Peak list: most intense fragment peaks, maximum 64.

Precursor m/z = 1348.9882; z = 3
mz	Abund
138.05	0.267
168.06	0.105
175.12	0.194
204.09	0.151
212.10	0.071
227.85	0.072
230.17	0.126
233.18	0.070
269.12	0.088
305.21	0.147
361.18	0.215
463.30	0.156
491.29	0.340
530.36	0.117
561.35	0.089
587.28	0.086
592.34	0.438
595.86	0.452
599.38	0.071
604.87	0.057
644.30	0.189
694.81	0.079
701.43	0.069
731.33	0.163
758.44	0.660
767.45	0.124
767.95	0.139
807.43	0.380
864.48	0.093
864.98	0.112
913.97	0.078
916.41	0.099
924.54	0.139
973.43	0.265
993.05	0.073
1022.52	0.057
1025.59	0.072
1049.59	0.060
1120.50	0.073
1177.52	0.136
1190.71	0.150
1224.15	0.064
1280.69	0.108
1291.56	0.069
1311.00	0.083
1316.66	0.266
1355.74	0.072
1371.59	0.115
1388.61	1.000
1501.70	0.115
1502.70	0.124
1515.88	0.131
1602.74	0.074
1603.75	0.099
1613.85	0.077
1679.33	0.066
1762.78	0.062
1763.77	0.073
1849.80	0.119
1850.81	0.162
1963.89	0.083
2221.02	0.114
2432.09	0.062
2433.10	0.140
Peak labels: y1 (175.12), int PN (212.10), int PNG (269.12), tag ion (305.21), y3 (361.18), a1 (463.30), b1 (491.29), int PK[+304.2071] (530.36), b4 2+ (561.35), y5 (587.28), b2 (592.34), b5-H3PO4 2+ (595.86), y6 (644.30), y14 2+ (694.81), y7 (731.33), b8-H3PO4 2+ (758.44), b8 2+ (807.43), b10-H3PO4 2+ (864.48), b10-H3PO4 2+ M+1 (864.98), y9 (916.41), y10 (973.43), b13-H3PO4 2+ (993.05), int PK[+304.2071]S[+79.9663]PLD (1022.52), b14-H3PO4 2+ (1049.59), y11 (1120.50), y12 (1177.52), b5-H3PO4 (1190.71), y13 (1291.56), y14-NH3 (1371.59), y14 (1388.61), y15 (1501.70), y15 M+1 (1502.70), b8-H3PO4 (1515.88), y16 (1602.74), y16 M+1 (1603.75), b8 (1613.85), y17 (1762.78), y17 M+1 (1763.77), y18 (1849.80), y18 M+1 (1850.81), y24 (2432.09), y24 M+1 (2433.10)
ID: [+304.2071]-WTPK[+304.2071]S[+79.9663]PLDPDSGLLSC[+57.0215]TLPNGFGGQSGPEGER, confident
Modified residues: a TMTpro tag on the N-terminus, a TMTpro tag on K4, phosphorylation on S5 and carbamidomethylation on C16
Calculated monoisotopic mass: 4043.9585 Da
Mass error: -3.9 ppm
Explained intensity: 76%
Backbone bonds with an ion: 19 of 31
Taxon: Homo sapiens
Neutral mass: 4043.943 Da
Order taken from the database: P3-K4, S5-D8, P9-L14, G24-Q25, P28-E29, G30-E31

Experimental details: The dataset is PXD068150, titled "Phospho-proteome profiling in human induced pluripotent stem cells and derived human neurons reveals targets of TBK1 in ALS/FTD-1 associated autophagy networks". The sample was obtained from Homo sapiens. The study identifies TBK1 phosphorylation targets linked to ALS/FTD by comparing isogenic induced pluripotent stem cell lines with different TBK1 genotypes, both as proliferating stem cells and as induced excitatory neurons. Samples were multiplexed with TMTpro 18-plex labels and analysed by phosphoproteomics normalised to protein abundance. The sample: method: TMTpro 18-plex, Orbitrap HCD MS2. Digestion protease: trypsin. MS/MS fragmentation: HCD.